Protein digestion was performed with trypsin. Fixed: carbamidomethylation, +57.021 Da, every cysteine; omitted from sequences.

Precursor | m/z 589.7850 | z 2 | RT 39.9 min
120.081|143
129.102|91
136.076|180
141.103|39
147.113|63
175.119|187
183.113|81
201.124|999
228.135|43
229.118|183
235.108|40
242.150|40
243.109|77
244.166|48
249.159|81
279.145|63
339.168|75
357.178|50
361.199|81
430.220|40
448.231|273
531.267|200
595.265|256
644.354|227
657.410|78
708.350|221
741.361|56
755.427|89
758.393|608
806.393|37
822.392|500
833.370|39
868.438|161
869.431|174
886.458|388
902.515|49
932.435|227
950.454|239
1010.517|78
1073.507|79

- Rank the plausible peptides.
  DLQNLM[Oxidation]SWR (confidence 99%)

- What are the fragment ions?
  175.12 (y1), 201.12 (a2), 228.14 (int. NL), 229.12 (b2), 242.15 (int. LQ), 243.11 (int. QN), 339.17 (b3-H2O), 357.18 (b3), 361.20 (y2), 430.22 (y3-H2O), 448.23 (y3), 531.27 (y4-CH4SO), 595.27 (y4), 644.35 (y5-CH4SO), 708.35 (y5), 758.39 (y6-CH4SO), 822.39 (y6), 886.46 (y7-CH4SO), 932.44 (y7-H2O), 950.45 (y7)

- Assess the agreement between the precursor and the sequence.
  theoretical_mz=589.7848; error=+0.4 ppm.

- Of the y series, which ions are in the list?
  y1, y2, y3, y4, y5, y6 and y7.

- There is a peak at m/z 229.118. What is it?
  Ion b2 is the peak at m/z 229.118: the first 2 residues (DL), charge 1+.

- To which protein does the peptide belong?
  Neprilysin (MME, P08473), residues 366 to 374.